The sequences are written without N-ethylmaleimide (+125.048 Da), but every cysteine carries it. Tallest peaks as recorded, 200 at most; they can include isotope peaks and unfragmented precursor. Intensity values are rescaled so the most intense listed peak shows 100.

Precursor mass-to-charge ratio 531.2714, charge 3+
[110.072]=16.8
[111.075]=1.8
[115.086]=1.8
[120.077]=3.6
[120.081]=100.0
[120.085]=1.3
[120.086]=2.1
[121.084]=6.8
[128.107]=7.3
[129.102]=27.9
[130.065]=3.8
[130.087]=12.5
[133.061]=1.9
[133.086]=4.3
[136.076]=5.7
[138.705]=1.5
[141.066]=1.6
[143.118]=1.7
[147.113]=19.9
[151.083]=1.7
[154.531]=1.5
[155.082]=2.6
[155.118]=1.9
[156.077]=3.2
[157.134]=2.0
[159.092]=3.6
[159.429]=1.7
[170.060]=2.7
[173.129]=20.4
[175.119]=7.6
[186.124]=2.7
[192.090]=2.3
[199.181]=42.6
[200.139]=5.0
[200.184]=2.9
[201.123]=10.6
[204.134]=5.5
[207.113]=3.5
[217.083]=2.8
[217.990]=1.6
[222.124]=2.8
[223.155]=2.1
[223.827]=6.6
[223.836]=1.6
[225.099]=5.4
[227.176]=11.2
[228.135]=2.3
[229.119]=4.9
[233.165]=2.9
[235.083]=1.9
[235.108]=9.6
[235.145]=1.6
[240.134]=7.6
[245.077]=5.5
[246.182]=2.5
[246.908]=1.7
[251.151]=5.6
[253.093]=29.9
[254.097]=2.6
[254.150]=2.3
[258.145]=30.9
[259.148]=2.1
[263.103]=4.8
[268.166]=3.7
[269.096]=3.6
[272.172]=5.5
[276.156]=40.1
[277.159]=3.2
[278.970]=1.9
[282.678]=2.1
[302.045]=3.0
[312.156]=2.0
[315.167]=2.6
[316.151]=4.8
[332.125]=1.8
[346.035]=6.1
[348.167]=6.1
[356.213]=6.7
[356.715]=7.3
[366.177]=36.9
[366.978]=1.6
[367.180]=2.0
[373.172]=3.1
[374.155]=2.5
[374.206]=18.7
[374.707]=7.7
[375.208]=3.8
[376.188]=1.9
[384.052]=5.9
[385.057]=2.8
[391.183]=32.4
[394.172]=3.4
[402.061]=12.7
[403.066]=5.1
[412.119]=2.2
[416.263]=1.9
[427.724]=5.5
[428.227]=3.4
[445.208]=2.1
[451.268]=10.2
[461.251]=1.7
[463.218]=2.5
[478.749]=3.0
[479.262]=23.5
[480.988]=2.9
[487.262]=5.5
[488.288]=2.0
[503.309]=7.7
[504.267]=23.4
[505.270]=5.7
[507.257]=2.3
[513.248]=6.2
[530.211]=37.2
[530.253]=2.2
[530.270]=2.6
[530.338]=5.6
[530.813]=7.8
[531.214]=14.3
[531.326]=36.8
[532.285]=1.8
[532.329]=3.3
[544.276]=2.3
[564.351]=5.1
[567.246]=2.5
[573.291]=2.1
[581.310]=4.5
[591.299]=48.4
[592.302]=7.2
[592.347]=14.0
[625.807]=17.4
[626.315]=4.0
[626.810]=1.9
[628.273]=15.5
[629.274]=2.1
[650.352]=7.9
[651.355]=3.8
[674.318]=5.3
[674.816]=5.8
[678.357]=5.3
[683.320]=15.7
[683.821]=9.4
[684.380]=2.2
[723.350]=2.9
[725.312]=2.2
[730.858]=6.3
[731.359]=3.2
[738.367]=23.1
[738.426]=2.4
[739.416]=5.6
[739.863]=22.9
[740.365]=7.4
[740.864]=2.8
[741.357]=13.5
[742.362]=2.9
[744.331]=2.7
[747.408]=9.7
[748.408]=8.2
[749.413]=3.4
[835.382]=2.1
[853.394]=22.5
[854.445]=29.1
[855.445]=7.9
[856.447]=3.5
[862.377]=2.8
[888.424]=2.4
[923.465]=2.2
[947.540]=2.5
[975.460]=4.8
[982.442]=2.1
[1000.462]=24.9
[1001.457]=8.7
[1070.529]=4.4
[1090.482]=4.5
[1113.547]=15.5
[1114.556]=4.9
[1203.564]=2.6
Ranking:
1. LLDHLFDFSIDEK [0.99]
PTMs: none | Chemical formula: C74H110N16O23 | Precursor mass error: -0.4 ppm | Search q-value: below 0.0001 | Taxon: Drosophila melanogaster | Neutral mass: 1590.792 Da | Residues the ladder does not order: none
Fragment annotation: [(120.081, "imm(F)"), (591.299, "y5"), (199.181, "a2"), (276.156, "y2"), (366.177, "int(LDH)"), (391.183, "y3"), (258.145, "y2-18"), (253.093, "int(DH)"), (854.445, "b7"), (129.102, "y1-18"), (1000.462, "y8"), (479.262, "b4"), (504.267, "y4"), (738.367, "y6"), (739.863, "y12^2"), (853.394, "y7"), (173.129, "int(SI-28)"), (147.113, "y1"), (625.807, "y10^2"), (110.072, "imm(H)"), (683.320, "y11^2"), (1113.547, "y9"), (592.347, "b5"), (130.087, "y1-17"), (227.176, "b2"), (201.123, "int(SI)"), (451.268, "a4"), (235.108, "int(FS)"), (683.821, "y11^2 iso1"), (1001.457, "y8 iso1"), (855.445, "b7 iso1"), (240.134, "b4^2"), (740.365, "y12^2 iso1"), (592.302, "y5 iso1"), (121.084, "imm(F) iso1"), (730.858, "y12-18^2"), (513.248, "int(DHLF)"), (674.816, "y11-18^2 iso1"), (505.270, "y4 iso1"), (739.416, "b6"), (251.151, "int(HL)"), (245.077, "int(DE)"), (427.724, "b7^2"), (225.099, "int(DH-28)"), (674.318, "y11-18^2"), (564.351, "a5"), (229.119, "int(LD)"), (1114.556, "y9 iso1"), (263.103, "int(FD)"), (316.151, "int(SID)"), (1070.529, "b9-18"), (207.113, "int(FS-28)"), (856.447, "b7 iso2"), (428.227, "b7^2 iso1"), (277.159, "y2 iso1"), (731.359, "y12-18^2 iso1"), (373.172, "y3-18"), (723.350, "b12^2"), (200.184, "a2 iso1"), (740.864, "y12^2 iso2"), (217.083, "int(DE-28)"), (254.097, "int(DH) iso1"), (463.218, "int(DFSI)"), (374.155, "y3-17"), (835.382, "y7-18"), (573.291, "y5-18"), (223.155, "int(HL-28)"), (259.148, "y2-18 iso1"), (367.180, "int(LDH) iso1"), (376.188, "int(LFD)"), (111.075, "imm(H) iso1"), (461.251, "b4-18")]

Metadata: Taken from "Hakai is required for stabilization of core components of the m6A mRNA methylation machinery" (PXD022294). Sample species: Drosophila melanogaster. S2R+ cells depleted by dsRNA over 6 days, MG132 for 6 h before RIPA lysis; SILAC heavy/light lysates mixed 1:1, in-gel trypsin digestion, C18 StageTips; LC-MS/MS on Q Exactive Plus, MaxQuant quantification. Sample details: strain: S2R+; material: cells; genotype: control knockdown (lacZ dsRNA). Proteins were subjected to digestion with trypsin. Measured on Q Exactive Plus (HCD).